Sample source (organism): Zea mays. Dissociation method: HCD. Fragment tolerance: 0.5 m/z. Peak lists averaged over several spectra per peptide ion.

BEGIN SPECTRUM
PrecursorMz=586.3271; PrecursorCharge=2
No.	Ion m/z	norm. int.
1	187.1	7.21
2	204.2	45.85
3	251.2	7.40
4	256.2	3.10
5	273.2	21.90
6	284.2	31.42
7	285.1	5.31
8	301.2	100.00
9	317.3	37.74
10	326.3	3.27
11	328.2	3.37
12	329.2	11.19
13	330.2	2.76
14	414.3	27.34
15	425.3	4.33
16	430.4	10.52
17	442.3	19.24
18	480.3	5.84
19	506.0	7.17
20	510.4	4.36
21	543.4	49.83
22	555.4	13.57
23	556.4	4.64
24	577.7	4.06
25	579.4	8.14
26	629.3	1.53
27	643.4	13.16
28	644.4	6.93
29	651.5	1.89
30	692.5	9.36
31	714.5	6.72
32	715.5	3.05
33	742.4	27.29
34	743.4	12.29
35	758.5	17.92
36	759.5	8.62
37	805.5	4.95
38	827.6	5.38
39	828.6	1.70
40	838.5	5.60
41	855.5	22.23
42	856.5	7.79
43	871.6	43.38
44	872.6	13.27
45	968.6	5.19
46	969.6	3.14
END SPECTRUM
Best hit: YHLNDVIIGK (almost certain, 99%)
PTMs: none | Backbone bonds with an ion: 6 of 9 | Stretches of unproven order: Y1-H2, N4-D5, G9-K10
Fragment ions: 187.1 y2-NH3+; 204.2 y2+; 273.2 a2+; 301.2 b2+; 317.3 y3+; 414.3 b3+; 430.4 y4+; 510.4 b4-H2O+; 643.4 b5+; 714.5 a6+; 742.4 b6+; 743.4 b6+ isotope; 758.5 y7+; 759.5 y7+ isotope; 827.6 a7+; 838.5 b7-NH3+; 855.5 b7+; 856.5 b7+ isotope; 871.6 y8+; 872.6 y8+ isotope; 968.6 b8+; 969.6 b8+ isotope